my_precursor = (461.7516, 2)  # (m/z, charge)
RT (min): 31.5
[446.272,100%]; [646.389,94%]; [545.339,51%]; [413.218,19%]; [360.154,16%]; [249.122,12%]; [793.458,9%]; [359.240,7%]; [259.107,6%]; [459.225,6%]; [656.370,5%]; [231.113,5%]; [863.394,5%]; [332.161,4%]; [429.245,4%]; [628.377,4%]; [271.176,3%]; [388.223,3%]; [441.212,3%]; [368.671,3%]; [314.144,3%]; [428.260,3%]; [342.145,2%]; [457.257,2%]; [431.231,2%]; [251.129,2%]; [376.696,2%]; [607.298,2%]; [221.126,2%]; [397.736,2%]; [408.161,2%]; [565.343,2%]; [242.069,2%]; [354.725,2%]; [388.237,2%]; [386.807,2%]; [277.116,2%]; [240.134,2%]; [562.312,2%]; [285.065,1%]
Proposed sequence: EFTVSALR, high, 99%
PTMs: none | Formula: C41H67N11O13 | Precursor error: -3.6 ppm | Explained intensity: 81% | Cleavages seen: 5 of 7 | Protein match: CDP-diacylglycerol--glycerol-3-phosphate 3-phosphatidyltransferase (CCNA_03002, A0A0H3CAH8) | Observed mass: 921.489 Da | Residues whose order the peaks leave open: A6-R8
Fragment assignments: 446.27 -> y4, 646.39 -> y6, 545.34 -> y5, 360.15 -> b3-H2O, 249.12 -> a2, 793.46 -> y7, 359.24 -> y3, 259.11 -> b2-H2O, 459.23 -> b4-H2O, 429.25 -> y4-NH3, 628.38 -> y6-H2O, 271.18 -> y2-NH3, 388.22 -> y7-H2O^2+, 428.26 -> y4-H2O, 277.12 -> b2

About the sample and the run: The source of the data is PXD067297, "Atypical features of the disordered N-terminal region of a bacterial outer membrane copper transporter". Taxon: Caulobacter vibrioides NA1000. Sample details: strain: NA1000; medium: PYE. enzyme=trypsin. MS used: timsTOF Pro.